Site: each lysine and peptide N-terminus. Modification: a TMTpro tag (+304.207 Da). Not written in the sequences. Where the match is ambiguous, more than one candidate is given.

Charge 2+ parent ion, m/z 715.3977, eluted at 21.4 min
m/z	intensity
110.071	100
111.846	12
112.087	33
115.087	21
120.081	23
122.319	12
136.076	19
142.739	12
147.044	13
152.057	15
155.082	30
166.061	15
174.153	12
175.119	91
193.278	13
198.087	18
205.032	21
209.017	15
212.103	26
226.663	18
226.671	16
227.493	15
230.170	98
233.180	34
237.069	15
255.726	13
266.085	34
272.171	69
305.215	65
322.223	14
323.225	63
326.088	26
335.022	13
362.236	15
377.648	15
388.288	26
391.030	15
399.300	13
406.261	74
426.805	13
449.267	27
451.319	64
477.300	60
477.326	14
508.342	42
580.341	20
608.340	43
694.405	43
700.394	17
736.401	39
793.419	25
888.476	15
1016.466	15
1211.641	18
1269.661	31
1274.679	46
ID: TAMQGEGK [99%]
PTMs: only the fixed ones
Molecular formula: C48[13C]14H106N12[15N]4O19S
Calculated mass: 1428.7892 Da
Error: -5.8 ppm
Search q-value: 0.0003
Protein match: OTU domain-containing protein 7B (OTUD7B, Q6GQQ9)
Peak assignments:
| m/z | ion |
|---|---|
| 406.261 | b1 |
| 305.215 | whole tag |
| 451.319 | y1 |
| 477.300 | b2 |
| 608.340 | b3 |
| 694.405 | y4 |
| 508.342 | y2 |
| 736.401 | b4 |
| 793.419 | b5 |
| 580.341 | a3 |

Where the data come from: The sample derives from Homo sapiens. Conditions of this sample: strain: LNCaP; material: nuclear lysate. Digestion of the proteins employed trypsin. Mass spectrometer Orbitrap Exploris 480, fragmentation HCD.